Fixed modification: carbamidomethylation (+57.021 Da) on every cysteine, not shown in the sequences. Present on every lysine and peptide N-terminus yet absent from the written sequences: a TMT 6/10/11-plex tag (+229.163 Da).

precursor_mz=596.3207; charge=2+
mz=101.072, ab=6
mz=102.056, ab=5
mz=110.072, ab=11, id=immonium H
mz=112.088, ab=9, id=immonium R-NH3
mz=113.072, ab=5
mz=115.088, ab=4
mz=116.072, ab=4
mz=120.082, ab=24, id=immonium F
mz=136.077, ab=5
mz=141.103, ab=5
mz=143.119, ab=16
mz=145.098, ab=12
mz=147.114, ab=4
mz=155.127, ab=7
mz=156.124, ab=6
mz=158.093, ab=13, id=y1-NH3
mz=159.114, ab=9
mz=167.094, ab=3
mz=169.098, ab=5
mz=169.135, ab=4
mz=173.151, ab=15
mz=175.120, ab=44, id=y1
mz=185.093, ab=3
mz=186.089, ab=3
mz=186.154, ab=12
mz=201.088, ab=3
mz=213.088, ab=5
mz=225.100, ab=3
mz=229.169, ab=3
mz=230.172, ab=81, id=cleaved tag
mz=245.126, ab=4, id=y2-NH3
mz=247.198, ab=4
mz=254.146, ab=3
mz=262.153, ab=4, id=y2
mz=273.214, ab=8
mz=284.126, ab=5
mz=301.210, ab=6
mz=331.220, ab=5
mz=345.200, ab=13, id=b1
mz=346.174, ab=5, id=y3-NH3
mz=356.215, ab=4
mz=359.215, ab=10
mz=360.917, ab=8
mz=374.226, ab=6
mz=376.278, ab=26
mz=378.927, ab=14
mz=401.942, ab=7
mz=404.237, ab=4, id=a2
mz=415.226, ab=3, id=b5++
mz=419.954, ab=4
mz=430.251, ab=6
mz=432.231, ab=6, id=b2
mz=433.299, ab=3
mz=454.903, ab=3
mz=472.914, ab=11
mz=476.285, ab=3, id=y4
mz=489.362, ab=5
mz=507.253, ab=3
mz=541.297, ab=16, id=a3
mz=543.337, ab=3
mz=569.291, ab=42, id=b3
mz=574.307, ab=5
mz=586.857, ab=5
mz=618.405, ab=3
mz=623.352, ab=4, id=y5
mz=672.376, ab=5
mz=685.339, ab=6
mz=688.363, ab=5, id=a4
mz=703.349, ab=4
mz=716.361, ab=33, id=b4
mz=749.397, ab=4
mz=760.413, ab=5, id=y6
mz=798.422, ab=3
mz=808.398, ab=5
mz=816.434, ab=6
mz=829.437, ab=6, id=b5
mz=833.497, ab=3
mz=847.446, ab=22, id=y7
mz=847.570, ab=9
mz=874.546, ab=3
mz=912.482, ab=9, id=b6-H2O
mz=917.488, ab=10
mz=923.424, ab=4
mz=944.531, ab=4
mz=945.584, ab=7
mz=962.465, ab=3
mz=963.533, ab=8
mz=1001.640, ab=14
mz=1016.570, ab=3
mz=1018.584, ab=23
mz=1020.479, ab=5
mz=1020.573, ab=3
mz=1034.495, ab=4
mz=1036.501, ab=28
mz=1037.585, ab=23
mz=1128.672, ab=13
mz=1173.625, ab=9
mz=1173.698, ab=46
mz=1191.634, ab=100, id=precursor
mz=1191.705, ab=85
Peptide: DSHFITSR
How sure: very high, 99%
Mods: only the fixed ones
Molecular formula: C49[13C]4H83N14[15N]O16
Matched intensity: 42%
Protein match: Hydrogenase (PHG065, Q7WXQ3)
Position in protein: 72-79
Taxon: Cupriavidus necator
Stretches of unproven order: none

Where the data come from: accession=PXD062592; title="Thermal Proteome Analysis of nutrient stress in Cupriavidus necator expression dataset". This one is from Cupriavidus necator H16. Sample conditions: strain: H16; material: cells. The protease here was trypsin. Instrument | Q Exactive. Processing: isotope clusters collapsed and converted to charge 1; other peaks left as measured.